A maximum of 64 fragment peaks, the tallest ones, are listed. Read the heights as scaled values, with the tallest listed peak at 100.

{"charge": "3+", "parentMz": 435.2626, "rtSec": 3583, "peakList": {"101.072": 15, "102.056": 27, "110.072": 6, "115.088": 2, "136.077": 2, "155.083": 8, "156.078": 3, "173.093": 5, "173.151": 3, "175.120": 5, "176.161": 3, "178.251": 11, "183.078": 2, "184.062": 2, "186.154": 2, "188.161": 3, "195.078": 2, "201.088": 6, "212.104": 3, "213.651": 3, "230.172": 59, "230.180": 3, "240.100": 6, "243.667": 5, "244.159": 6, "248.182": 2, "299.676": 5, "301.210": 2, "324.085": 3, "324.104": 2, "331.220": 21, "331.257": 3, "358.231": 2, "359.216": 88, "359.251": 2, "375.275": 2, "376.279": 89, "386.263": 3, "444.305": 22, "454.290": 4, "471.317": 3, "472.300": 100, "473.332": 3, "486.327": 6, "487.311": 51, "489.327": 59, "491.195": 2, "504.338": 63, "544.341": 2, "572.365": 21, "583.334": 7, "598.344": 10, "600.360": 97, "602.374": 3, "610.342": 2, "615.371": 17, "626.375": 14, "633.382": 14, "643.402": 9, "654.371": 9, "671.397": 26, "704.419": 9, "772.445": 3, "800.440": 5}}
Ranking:
1) [+229.1629]-ELQAEQK[+229.1629]	99%
Modified residues: a TMT 6/10/11-plex tag on the N-terminus and a TMT 6/10/11-plex tag on K7 | Chemical formula: C51[13C]8H100N12[15N]2O18 | Theoretical neutral mass: 1302.7549 Da | Precursor error: +8.5 ppm | Explained intensity: 80% | Bonds covered: 6 of 6 | Source protein: Uncharacterized protein (Dhaf_2216, B8FSN8) | Position in protein: 27-33 | Order taken from the database: none
Explained peaks: y1 at 376.279, y2 at 504.338, y3 at 633.382, y4 at 704.419, b1 at 359.216, b2 at 472.300, b3 at 600.360, b4 at 671.397, b5 at 800.440, y1-NH3 at 359.251, y2-H2O at 486.327, y2-NH3 at 487.311, y2-NH3++ at 244.159, y3-H2O at 615.371, b2-H2O at 454.290, b3-NH3 at 583.334, b4-NH3 at 654.371, a1 at 331.220, a2 at 444.305, a3 at 572.365, a4 at 643.402, a5 at 772.445, internal AE-CO at 173.093, internal AE-H2O at 183.078, internal AE at 201.088, immonium Q at 101.072, immonium E at 102.056, whole tag at 230.172

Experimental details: Sample: Desulfitobacterium hafniense DCB-2. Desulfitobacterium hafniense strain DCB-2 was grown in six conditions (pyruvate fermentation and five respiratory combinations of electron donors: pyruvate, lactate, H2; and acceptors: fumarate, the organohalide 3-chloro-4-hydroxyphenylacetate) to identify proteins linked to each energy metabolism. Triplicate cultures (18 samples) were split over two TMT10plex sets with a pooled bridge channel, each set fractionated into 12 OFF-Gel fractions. The sample: strain: DCB-2; material: cells; extract: OFF-Gel peptide fraction; fraction: 02. For digestion, trypsin was used. Peptides were fragmented with HCD and the spectra were recorded on Orbitrap Fusion Lumos.